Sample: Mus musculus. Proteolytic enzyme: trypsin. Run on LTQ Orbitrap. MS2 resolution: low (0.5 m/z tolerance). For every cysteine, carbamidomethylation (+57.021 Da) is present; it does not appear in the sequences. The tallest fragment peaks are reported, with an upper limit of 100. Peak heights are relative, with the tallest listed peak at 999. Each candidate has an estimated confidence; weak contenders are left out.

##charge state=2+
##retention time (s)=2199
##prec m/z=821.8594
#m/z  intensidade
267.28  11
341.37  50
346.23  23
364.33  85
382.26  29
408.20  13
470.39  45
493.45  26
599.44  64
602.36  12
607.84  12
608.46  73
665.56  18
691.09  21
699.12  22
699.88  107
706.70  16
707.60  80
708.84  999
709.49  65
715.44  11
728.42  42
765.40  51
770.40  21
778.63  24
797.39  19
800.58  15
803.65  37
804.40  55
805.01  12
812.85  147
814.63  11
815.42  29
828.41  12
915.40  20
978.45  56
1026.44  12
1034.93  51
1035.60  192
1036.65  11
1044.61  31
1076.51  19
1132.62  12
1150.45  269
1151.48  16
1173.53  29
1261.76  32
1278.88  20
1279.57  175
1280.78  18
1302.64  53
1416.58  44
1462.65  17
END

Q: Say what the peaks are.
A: 341.37: y(2), 470.39: y(3), 599.44: y(4), 728.42: y(5), 815.42: y(6), 978.45: y(7), 1035.60: y(8), 1150.45: y(9), 1279.57: y(10), 1416.58: y(11), 708.84: y(11)++, 765.40: y(12)++, 364.33: b(3), 493.45: b(4), 608.46: b(5), 1044.61: b(9), 1173.53: b(10), 1302.64: b(11), 1462.65: b(12), 1261.76: y(10)-H2O, 699.88: y(11)-H2O++, 346.23: b(3)-H2O, 812.85: precursor-H2O++, 1036.65: y(8) M+1, 1151.48: y(9) M+1

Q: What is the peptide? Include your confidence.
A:
#1 IIHEDGYSEEECR(+6.02) - 0.99

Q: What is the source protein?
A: Guanine nucleotide-binding protein G(i) subunit alpha-2 (Gnai2, P08752), residues 55 to 67.

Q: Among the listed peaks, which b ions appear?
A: b3, b4, b5, b9, b10, b11 and b12.

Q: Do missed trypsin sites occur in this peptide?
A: It has none.

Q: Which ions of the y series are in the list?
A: y2, y3, y4, y5, y6, y7, y8, y9, y10, y11 and y12.